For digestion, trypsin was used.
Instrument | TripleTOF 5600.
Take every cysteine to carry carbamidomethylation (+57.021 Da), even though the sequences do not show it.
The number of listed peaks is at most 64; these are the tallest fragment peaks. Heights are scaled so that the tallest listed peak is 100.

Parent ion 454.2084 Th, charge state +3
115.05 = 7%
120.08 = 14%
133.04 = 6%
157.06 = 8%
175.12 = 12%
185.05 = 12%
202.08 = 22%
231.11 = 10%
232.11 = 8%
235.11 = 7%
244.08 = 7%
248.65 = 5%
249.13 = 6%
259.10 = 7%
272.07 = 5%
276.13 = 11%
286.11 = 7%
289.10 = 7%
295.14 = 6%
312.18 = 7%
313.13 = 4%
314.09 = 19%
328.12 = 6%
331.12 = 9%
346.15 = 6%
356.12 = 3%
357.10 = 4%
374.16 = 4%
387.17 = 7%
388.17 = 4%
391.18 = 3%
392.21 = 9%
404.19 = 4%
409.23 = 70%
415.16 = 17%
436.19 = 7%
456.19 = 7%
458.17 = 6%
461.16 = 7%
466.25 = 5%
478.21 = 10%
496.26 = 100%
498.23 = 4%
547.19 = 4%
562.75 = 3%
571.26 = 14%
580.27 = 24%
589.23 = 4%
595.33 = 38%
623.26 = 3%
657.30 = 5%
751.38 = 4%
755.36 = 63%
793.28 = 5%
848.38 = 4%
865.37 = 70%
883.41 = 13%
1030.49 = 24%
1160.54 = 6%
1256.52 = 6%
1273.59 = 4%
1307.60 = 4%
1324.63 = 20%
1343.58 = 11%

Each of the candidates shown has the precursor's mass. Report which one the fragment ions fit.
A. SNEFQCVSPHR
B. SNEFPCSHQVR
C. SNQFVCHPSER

The peptide is SNEFQCVSPHR (A).

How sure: very high
Matched peaks: 120.08 -> immonium F; 175.12 -> y1; 185.05 -> b2-NH3; 202.08 -> b2; 276.13 -> int. FQ; 312.18 -> y2; 314.09 -> b3-NH3; 331.12 -> b3; 409.23 -> y3; 461.16 -> b4-NH3; 496.26 -> y4; 571.26 -> y9-H2O^2; 580.27 -> y9^2; 589.23 -> b5-NH3; 595.33 -> y5; 755.36 -> y6; 865.37 -> b7; 883.41 -> y7; 1030.49 -> y8; 1256.52 -> y10-NH3; 1273.59 -> y10